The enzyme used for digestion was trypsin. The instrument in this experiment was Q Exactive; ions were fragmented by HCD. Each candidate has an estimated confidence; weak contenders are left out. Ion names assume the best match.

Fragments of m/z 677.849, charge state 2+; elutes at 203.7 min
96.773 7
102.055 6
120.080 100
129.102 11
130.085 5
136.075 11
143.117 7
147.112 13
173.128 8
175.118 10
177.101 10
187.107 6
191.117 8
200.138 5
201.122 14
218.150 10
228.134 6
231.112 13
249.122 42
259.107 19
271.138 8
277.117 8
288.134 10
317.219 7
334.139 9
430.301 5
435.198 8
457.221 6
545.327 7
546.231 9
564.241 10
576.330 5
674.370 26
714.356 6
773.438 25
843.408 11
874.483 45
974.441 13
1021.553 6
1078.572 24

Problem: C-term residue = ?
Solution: K (lysine).

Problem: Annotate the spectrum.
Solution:
* 147.112 = y1 +K
* 218.150 = y2 +A
* 317.219 = y3 +V
* 430.301 = y4 +L
* 545.327 = y5 +N(deam)
* 674.370 = y6 +E
* 773.438 = y7 +V
* 874.483 = y8 +T
* 1021.553 = y9 +F
* 1078.572 = y10 +G
* 277.117 = b2 +EF
* 334.139 = b3 +G
* 129.102 = y1-H2O
* 130.085 = y1-NH3
* 200.138 = y2-H2O
* 201.122 = y2-NH3
* 259.107 = b2-H2O
* 564.241 = b5-H2O
* 102.055 = a1
* 249.122 = a2
* 120.080 = immonium F

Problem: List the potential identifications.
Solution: EFGFTVEN(deam)LVAK (confident)